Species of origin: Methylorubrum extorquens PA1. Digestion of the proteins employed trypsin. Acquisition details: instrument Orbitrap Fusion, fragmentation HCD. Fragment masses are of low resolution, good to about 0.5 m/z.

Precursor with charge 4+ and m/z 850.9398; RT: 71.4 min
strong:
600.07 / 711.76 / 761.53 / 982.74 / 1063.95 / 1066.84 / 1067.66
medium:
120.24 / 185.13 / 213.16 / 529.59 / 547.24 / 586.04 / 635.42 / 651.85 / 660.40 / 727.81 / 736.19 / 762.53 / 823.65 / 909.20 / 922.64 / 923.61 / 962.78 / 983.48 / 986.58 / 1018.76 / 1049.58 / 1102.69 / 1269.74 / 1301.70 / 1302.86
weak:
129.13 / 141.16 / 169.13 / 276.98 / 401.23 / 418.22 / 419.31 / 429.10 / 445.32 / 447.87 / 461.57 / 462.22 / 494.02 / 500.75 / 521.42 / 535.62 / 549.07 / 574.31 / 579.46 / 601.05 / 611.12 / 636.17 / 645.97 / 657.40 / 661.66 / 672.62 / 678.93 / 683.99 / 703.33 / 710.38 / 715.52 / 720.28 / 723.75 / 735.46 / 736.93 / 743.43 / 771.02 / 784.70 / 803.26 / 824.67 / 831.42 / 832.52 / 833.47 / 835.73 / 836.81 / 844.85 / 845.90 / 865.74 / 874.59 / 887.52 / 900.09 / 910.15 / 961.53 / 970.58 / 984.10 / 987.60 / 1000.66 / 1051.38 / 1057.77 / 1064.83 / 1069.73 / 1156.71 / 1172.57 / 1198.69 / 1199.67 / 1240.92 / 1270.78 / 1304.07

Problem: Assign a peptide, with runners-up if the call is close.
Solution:
1. LVGGRPAGDVFEAPAFEEEKPGVSSLTIEGSVR: secure, 99%

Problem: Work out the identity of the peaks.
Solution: 120.24 imm F | 185.13 a2 | 213.16 b2 | 418.22 y4 | 535.62 b11++ | 547.24 y5 | 600.07 b12++ | 635.42 b13++ | 660.40 y6 | 711.76 y20+++ | 715.52 y14++ | 735.46 y21+++ | 743.43 y7-H2O | 761.53 y7 | 762.53 y7 M+1 | 823.65 b9 | 824.67 b9 M+1 | 874.59 y8 | 909.20 y17++ | 922.64 b10 | 923.61 b10 M+1 | 961.53 y9 | 982.74 y18++ | 986.58 b19++ | 1063.95 y31+++ | 1066.84 y20++ | 1069.73 b11 | 1198.69 b12 | 1269.74 b13 | 1270.78 b13 M+1 | 1301.70 y13 | 1302.86 y13 M+1

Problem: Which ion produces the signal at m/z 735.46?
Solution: m/z: 735.46 | Ion: y21+++ | Description: the last 21 residues (APAFEEEKPGVSSLTIEGSVR), charge 3+